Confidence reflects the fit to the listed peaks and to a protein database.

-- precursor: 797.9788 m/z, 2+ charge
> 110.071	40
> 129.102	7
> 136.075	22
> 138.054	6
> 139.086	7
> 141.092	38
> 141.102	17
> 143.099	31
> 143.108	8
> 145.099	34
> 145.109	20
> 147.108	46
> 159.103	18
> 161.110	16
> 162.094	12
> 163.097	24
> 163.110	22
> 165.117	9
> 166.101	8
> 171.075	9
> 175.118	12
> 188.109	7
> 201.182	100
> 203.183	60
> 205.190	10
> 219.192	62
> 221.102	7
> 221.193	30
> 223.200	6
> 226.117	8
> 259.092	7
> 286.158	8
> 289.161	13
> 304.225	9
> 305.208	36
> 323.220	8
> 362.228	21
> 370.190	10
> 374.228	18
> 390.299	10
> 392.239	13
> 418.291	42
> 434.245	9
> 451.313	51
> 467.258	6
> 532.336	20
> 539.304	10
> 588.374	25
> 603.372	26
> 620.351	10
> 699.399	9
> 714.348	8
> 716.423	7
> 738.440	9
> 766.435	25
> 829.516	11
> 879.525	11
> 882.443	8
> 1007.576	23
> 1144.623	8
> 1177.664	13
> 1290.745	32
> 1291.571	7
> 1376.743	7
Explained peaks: y1 451.313, y2 588.374, y3 716.423, y4 829.516, y7 1177.664, b1 418.291, b2 532.336, b3 603.372, b4 766.435, b5 879.525, b6 1007.576, b7 1144.623, y3-NH3 699.399, a1 390.299, a4 738.440, Imm-H 110.071, Imm-Y 136.075, whole tag 305.208
Top hit: [iTRAQ8plex]-INAYLQHK[iTRAQ8plex]
Conf.: 99%
Runners-up: n/a
Chemical formula: C59[13C]14H119N19[15N]2O18 | Intensity explained: 32% | Bonds covered: 7 of 7 | Neutral mass: 1593.943 Da | Residues whose order the peaks leave open: none

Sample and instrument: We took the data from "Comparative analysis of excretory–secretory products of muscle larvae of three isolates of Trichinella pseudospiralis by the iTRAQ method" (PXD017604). Sample species: Trichinella pseudospiralis. ES proteins digested enzymatically, labelled with iTRAQ (113/117 USA, 114/118 AUS, 115/119 RUS), pooled and fractionated; LC-MS/MS on Q Exactive. Conditions of this sample: material: excretory-secretory products of muscle larvae; time: muscle larva stage; isolates mixed: USA, Australia, Russia (2 channels each). The protease here was trypsin. The spectra were recorded on Q Exactive.